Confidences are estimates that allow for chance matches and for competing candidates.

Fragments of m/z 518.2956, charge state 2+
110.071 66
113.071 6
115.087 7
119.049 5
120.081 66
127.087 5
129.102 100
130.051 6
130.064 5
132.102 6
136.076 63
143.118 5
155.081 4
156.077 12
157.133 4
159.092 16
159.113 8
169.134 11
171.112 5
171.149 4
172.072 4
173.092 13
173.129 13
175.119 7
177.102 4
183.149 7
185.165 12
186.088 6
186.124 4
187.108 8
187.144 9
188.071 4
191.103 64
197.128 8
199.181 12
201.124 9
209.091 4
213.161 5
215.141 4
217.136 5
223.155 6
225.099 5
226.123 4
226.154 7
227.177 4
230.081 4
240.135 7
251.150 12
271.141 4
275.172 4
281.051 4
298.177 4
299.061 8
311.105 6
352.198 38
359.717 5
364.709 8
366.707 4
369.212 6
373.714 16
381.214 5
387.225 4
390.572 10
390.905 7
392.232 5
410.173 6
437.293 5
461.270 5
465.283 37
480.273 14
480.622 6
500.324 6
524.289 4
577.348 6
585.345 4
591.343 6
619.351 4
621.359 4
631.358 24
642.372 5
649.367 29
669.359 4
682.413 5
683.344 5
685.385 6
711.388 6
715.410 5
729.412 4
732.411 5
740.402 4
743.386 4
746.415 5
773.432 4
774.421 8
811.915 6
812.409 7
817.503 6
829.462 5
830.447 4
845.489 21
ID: TIHLPSPVTA (high, 99%)
Monoisotopic mass: 1034.5760 Da | Share of listed intensity explained: 34% | Bond coverage: 6 of 9 | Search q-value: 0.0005 | Protein match: Elongation factor 2 (EEF2, P13639) | Location: 355-364 | Neutral mass: 1034.577 Da | Order taken from the database: T1-I2, P5-S6, T9-A10
Assigned peaks: 191.103 is y2 | 387.225 is y4 | 215.141 is b2 | 352.198 is b3 | 465.283 is b4 | 649.367 is b6 | 746.415 is b7 | 373.714 is b7++ | 845.489 is b8 | 173.092 is y2-H2O | 369.212 is y4-H2O | 197.128 is b2-H2O | 631.358 is b6-H2O | 364.709 is b7-H2O++ | 187.144 is a2 | 298.177 is int. LPS | 381.214 is int. PSPV | 110.071 is Imm-H

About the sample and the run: Species in the dataset: Escherichia coli and Homo sapiens. Data were acquired on peptides that had not been treated with a protease. Instrument: Orbitrap Exploris 480; fragmentation: HCD.